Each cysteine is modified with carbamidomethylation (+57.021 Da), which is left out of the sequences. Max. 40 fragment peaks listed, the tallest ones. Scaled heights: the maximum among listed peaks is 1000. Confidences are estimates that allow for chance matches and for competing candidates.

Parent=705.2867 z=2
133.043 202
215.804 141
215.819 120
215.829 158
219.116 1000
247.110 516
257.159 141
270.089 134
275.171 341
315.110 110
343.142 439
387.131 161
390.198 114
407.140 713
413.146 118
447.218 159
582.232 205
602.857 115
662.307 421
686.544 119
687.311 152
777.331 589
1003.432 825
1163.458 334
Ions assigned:
a_2 219.12
y_11 1003.43
b_3 407.14
y_9 777.33
b_2 247.11
b_3-CH4SO 343.14
y_8 662.31
y_3 275.17
y_12 1163.46
y_12^2 582.23
imm. C(cam) 133.04
internal CPE 387.13
y_5 447.22
y_3-H2O 257.16
y_4 390.20
Likeliest peptide: M(+15.99)VCPEN(+0.98)GGTGN(+0.98)GAK
Probability correct: 0.99
Monoisotopic mass: 1408.5599 Da
Intensity explained: 84%
Bond coverage: 7 of 13
Organism: Stylophora pistillata
Measured neutral mass: 1408.559 Da

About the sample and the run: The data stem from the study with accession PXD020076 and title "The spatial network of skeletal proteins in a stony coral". Sample: Stylophora pistillata. Experimental condition: material: skeleton (cleaned skeletal powder); treatment: BS3 cross-linking; extract: EDTA-soluble skeletal organic matrix. Peptides were produced with trypsin as the protease. Instrument = Q Exactive HF.